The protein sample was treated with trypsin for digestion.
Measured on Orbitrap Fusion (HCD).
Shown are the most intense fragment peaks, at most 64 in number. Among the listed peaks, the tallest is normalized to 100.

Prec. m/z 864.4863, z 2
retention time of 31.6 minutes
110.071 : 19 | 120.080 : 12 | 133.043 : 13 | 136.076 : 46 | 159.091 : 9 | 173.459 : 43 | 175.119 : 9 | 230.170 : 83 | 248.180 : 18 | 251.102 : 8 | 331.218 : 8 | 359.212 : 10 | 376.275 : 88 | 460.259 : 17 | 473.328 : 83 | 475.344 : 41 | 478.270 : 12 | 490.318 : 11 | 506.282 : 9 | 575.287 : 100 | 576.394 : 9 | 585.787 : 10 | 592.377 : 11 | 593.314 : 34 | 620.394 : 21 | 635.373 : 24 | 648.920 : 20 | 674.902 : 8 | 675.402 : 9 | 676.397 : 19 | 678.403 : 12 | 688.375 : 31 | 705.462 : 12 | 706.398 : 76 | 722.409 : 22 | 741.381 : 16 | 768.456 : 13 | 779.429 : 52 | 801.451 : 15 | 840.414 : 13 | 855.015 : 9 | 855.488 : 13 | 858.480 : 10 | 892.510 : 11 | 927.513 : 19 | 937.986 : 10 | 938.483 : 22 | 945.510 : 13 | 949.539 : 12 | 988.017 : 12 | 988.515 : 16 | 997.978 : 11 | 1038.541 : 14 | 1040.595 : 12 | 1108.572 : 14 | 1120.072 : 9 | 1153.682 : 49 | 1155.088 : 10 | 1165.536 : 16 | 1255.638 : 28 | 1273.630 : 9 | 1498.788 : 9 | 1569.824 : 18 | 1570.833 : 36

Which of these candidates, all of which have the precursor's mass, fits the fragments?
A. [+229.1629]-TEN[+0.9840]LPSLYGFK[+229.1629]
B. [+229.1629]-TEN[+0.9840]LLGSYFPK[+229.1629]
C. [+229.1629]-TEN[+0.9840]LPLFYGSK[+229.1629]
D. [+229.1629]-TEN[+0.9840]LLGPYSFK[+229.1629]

B, namely [+229.1629]-TEN[+0.9840]LLGSYFPK[+229.1629].

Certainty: 0.99
Fragment ions:
mz,ion
376.275,y1
473.328,y2
620.394,y3
927.513,y6
1040.595,y7
1153.682,y8
331.218,b1
460.259,b2
575.287,b3
688.375,b4
801.451,b5
858.480,b6
945.510,b7
1108.572,b8
1255.638,b9
120.080,imm. F
136.076,imm. Y
230.170,intact tag